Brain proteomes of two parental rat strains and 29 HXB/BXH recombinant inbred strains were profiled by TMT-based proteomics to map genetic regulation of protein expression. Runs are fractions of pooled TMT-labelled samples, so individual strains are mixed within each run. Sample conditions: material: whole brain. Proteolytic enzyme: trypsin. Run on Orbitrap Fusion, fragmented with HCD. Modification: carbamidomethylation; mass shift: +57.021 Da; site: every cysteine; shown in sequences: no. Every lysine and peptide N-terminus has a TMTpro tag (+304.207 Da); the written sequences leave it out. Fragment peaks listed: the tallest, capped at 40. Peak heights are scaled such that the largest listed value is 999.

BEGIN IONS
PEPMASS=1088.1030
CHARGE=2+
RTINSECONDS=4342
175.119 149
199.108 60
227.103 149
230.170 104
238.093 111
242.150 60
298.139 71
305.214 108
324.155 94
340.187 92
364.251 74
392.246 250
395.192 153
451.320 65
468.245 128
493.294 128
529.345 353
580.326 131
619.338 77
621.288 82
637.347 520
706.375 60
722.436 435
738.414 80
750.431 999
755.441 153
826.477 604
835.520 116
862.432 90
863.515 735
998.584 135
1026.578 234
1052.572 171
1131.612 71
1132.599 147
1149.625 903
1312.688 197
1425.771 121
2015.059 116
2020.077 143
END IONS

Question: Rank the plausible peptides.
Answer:
* STSGLLYPPEAPELQIR: 99%

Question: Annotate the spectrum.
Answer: 175.119 (y_1); 199.108 (PE-CO internal); 227.103 (PE internal); 242.150 (LQ internal); 298.139 (PEA internal); 305.214 (intact tag); 324.155 (PPE internal); 340.187 (PEL internal); 364.251 (a_1); 392.246 (b_1); 395.192 (PPEA internal); 468.245 (PELQ internal); 493.294 (b_2); 529.345 (y_4); 580.326 (b_3); 619.338 (b_4-H2O); 621.288 (PPEAPE internal); 637.347 (b_4); 722.436 (a_5); 738.414 (y_6-NH3); 750.431 (b_5); 755.441 (y_6); 826.477 (y_7); 835.520 (a_6); 863.515 (b_6); 998.584 (a_7); 1026.578 (b_7); 1052.572 (y_9); 1131.612 (y_10-H2O); 1132.599 (y_10-NH3); 1149.625 (y_10); 1312.688 (y_11); 1425.771 (y_12)

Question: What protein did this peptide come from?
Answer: Trafficking protein particle complex subunit 8 (Trappc8, F1M9W9), residues 408 to 424.

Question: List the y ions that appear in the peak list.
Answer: y1, y4, y6, y7, y9, y10, y11 and y12.

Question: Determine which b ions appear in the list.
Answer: b1, b2, b3, b4, b5, b6 and b7.

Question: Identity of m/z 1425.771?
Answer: It is y_12 at m/z 1425.771: the last 12 residues (LYPPEAPELQIR), charge 1+.